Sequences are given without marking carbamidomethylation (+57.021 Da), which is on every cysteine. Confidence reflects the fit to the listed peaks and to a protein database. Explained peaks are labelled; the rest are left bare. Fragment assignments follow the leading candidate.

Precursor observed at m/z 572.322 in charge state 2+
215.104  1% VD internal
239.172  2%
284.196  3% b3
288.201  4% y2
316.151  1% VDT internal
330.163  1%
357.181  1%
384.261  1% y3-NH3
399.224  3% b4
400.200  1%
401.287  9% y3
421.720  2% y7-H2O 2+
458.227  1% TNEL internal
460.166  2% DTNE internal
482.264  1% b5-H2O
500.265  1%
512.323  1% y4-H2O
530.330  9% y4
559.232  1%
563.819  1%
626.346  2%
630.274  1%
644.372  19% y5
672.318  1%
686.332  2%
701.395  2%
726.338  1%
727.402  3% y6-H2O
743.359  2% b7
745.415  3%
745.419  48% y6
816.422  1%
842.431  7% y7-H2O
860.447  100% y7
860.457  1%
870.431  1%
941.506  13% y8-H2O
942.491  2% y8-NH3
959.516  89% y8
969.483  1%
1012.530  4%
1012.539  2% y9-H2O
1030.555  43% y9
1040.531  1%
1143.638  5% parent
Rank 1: IAVDTNELIR
Est. probability: 0.99
Elemental formula: C49H86N14O17
Calculated mass: 1142.6295 Da
Matched intensity: 93%
Bonds covered: 8 of 9
Source protein: Beta sliding clamp (dnaN, B8GXP6)
Position in protein: 129-138
Measured neutral mass: 1142.629 Da

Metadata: The sample material stems from Caulobacter vibrioides NA1000. Sample details: strain: NA1000; material: whole cells. The digesting enzyme was trypsin. Data were collected on timsTOF Pro.